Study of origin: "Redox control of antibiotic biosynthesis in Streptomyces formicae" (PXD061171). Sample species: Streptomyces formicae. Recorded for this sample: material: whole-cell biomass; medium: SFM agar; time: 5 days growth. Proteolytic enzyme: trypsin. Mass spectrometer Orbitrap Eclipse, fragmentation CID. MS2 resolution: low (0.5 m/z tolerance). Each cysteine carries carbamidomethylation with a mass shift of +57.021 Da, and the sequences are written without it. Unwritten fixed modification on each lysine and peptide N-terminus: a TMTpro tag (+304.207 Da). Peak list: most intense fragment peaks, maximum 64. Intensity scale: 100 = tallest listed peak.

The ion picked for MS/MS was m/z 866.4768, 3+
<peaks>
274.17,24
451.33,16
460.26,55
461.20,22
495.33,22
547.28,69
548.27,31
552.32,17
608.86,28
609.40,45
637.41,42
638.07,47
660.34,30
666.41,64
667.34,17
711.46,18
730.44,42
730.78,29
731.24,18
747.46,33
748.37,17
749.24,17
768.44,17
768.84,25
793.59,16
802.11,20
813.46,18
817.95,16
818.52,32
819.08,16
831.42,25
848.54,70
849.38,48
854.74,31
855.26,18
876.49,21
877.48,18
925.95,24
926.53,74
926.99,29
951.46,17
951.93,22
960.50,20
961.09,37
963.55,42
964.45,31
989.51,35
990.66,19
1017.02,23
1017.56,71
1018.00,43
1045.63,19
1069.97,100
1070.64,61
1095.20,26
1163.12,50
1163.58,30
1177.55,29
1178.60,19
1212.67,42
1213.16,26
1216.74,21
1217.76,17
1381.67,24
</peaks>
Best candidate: TFLPLLNLGFDVDTSLSGEVR
Posterior probability: 99%
Chemical formula: C112[13C]7H190N26[15N]2O36; Share of listed intensity explained: 46%; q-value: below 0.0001; Observed mass: 2596.409 Da
Interpreted peaks: y2 = 274.17, y4 = 460.26, y4 isotope = 461.20, y5 = 547.28, y5 isotope = 548.27, y6 = 660.34, b3 = 666.41, b3 isotope = 667.34, y7 = 747.46, y7 isotope = 748.37, b11++ = 768.84, b12++ = 817.95, y8-NH3 = 831.42, y8 = 848.54, y8 isotope = 849.38, b5 = 876.49, b14++ = 925.95, b15-H2O++ = 960.50, y9 = 963.55, y9 isotope = 964.45, b6 = 989.51, b6 isotope = 990.66, b17++ = 1069.97, y11 = 1177.55, y11 isotope = 1178.60, b8 = 1216.74, b8 isotope = 1217.76, y13 = 1381.67